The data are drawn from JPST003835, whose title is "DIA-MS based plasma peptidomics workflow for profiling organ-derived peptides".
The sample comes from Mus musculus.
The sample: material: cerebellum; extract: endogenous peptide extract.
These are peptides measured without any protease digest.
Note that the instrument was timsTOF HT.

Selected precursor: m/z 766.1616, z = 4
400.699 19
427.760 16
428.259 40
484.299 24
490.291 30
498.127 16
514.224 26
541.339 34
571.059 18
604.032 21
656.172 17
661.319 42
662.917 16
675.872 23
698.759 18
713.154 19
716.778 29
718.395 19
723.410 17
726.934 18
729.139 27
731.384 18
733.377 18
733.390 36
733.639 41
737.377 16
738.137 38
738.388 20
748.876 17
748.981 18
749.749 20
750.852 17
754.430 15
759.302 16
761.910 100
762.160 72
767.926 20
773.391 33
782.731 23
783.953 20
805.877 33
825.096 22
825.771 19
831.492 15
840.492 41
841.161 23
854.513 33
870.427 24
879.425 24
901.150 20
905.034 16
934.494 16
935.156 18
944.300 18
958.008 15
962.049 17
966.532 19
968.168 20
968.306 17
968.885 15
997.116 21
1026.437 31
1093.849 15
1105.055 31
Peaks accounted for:
490.29: y4
854.51: y7 +HKV
427.76: y7^2
484.30: y8^2 +I
783.95: y13^2
840.49: y14^2 +I
962.05: y16^2 +DK
1026.44: b7
805.88: b12^2
661.32: b15^3 +QKD
825.10: b19^3
934.49: b22^3 +VKT
831.49: y14-H2O^2
761.91: p-NH3^4
762.16: p-NH3^4 iso1
Candidates:
#1 YNRWYQDLDKIDQKDLIHKVKTEL [90%]
Modified residues: none
Calculated mass: 3060.6033 Da
Explained intensity: 33%
Backbone bonds with an ion: 11 of 23
From protein: Prenylcysteine oxidase 1-like (Pcyox1l, Q8C7K6)
Taxon: Mus musculus
Precursor neutral mass: 3060.617 Da
Order taken from the database: Y1-D7, D9-K10, Q13-D15, H18-K19, K21-T22, E23-L24